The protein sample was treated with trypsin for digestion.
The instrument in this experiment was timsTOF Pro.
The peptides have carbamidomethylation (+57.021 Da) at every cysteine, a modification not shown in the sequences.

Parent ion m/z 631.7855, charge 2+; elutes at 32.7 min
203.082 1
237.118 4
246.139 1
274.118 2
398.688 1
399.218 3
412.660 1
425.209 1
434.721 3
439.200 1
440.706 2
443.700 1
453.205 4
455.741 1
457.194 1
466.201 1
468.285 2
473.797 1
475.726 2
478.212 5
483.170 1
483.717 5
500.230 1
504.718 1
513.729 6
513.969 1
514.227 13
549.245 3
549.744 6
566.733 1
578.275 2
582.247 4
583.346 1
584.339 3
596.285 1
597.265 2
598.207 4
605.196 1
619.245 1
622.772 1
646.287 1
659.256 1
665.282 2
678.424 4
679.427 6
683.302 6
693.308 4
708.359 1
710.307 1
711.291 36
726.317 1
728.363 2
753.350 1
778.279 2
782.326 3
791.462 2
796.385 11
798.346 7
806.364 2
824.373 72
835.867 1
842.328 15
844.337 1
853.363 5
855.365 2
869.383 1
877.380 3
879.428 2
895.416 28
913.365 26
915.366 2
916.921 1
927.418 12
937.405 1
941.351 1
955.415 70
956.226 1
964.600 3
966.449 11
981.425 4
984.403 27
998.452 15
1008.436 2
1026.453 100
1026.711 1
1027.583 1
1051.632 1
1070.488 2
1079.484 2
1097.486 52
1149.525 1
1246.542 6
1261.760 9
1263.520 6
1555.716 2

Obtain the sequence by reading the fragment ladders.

Precursor record: m/z 631.7855 | charge 2+ | neutral mass 1261.556 Da.

b ladder from the N-terminus, baseline proton = 1.007:
b ion 453.205: +452.198 = a gap of unknown composition
b ion 582.247: +129.042 = E
b ion 711.291: +129.044 = E
b ion 824.373: +113.082 = L/I
b ion 955.415: +131.042 = M
b ion 1026.453: +71.038 = A
b ion 1097.486: +71.033 = A
Step from the final b ion to the whole peptide (MH+ - H2O): 147.07 = F

That gives [452.198 Da]EELMAAF; these steps do not settle the rest. Read L as L or I.

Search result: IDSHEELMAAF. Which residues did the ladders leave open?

Gap 452.198 -> IDSH (452.202)
Whole peptide: calculated 1261.565 Da, measured 1261.556.

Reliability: 0.99
Fragment ions: y2 at 237.118, y4 at 439.200, b4 at 453.205, b5 at 582.247, b6 at 711.291, b7 at 824.373, b8 at 955.415, b8(2+) at 478.212, b9 at 1026.453, b9(2+) at 513.729, b10 at 1097.486, b10(2+) at 549.245, b7-18 at 806.364, b8-18 at 937.405, b9-18 at 1008.436, b9-18(2+) at 504.718, b10-18 at 1079.484, a4 at 425.209, a7 at 796.385, a8 at 927.418, a9 at 998.452, precursor-18(2+) at 622.772, internal MA at 203.082, internal MAA at 274.118